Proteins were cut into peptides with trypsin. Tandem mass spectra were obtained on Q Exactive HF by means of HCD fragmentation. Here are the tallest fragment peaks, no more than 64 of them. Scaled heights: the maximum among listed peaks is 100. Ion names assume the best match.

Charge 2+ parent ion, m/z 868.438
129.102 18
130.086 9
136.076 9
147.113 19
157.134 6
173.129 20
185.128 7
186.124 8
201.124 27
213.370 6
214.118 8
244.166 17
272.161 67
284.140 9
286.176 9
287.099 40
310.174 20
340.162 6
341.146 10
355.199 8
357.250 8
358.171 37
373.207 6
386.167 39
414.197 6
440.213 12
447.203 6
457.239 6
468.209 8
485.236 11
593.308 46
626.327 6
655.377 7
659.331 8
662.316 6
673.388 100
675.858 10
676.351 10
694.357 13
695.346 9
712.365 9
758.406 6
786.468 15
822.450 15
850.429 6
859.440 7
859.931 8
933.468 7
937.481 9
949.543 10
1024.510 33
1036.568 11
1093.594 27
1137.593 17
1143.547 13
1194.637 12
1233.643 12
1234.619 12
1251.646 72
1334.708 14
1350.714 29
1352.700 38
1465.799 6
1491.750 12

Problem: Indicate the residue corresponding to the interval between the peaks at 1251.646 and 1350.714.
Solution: The gap is 99.068, which matches valine (V), residue mass 99.068.

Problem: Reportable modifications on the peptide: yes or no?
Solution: No, there is none to report.

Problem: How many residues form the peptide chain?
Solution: Peptide length = 15 residues.

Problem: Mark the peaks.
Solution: 147.113 = y(1) | 310.174 = y(2) | 593.308 = y(4) | 694.357 = y(5) | 822.450 = y(6) | 937.481 = y(7) | 1024.510 = y(8) | 1137.593 = y(9) | 1251.646 = y(10) | 626.327 = y(10)^2+ | 1350.714 = y(11) | 675.858 = y(11)^2+ | 287.099 = b(3) | 386.167 = b(4) | 485.236 = b(5) | 712.365 = b(7) | 129.102 = y(1)-H2O | 130.086 = y(1)-NH3 | 676.351 = y(5)-H2O | 1233.643 = y(10)-H2O | 1234.619 = y(10)-NH3 | 468.209 = b(5)-NH3 | 695.346 = b(7)-NH3 | 358.171 = a(4) | 457.239 = a(5) | 859.440 = parent-H2O^2+ | 859.931 = parent-NH3^2+ | 173.129 = int. LS-CO | 186.124 = int. NV-CO | 201.124 = int. LS | 214.118 = int. NV | 284.140 = int. PW | 447.203 = int. PWY | 136.076 = imm Y

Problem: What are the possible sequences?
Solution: GDNVVNLSDKTPWYK
Estimated confidence: 99%

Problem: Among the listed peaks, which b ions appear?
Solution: b3, b4, b5 and b7.

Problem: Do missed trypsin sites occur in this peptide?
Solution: Missed sites: 1, after K10.